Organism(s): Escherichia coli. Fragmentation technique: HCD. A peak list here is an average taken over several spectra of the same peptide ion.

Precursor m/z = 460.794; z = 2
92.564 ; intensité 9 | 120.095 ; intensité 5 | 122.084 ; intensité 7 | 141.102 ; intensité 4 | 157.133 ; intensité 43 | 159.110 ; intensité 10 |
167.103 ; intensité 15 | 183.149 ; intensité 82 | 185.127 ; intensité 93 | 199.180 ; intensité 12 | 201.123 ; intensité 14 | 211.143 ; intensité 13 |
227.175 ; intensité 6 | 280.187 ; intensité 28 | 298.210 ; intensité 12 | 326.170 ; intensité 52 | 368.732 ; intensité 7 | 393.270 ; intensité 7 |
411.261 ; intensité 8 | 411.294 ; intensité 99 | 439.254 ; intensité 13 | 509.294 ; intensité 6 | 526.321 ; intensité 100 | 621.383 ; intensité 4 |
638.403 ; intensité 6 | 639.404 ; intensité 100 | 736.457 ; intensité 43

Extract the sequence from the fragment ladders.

The precursor, m/z 460.794 with charge state 2+, has neutral mass 919.573 Da.

From a start of water plus a proton (19.018), the y ions read from the C-terminal end:
y? 298.210: +279.192 = a gap, not read here
y? 411.294: +113.084 = L/I
y? 526.321: +115.027 = D
y? 639.404: +113.083 = L/I
MH+ minus the last y ion: 281.18 = a gap, not read here

We read the b series from the N-terminus, starting from a proton (1.007):
b2 185.127: +184.120 = possibly A + L/I
b? 736.457: +551.330 = a gap, not read here
MH+ - H2O - last b ion: 166.11 = R(+10.01)

Joining the ladders at b 185.127 and y 639.404: 97.06 = P
Joining the ladders at b 736.457 and y 298.210: 113.08 = L/I

From these steps alone: {184.120}PLDLLR[+10.0083]. L is written for L/I.

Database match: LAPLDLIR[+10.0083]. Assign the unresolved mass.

Gap 184.120 -> LA (184.121)
Whole peptide: calculated 919.573 Da, measured 919.573.

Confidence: 99%
Peak identities:
y2 298.21
y3 411.29
y4 526.32
y5 639.40
y6²⁺ 368.73
b2 185.13
b7 736.46
y4-NH3 509.29
a2 157.13
internal-PL-CO 183.15
internal-LI-CO 199.18
internal-PL 211.14
internal-LI 227.18
internal-PLD 326.17
internal-PLDL 439.25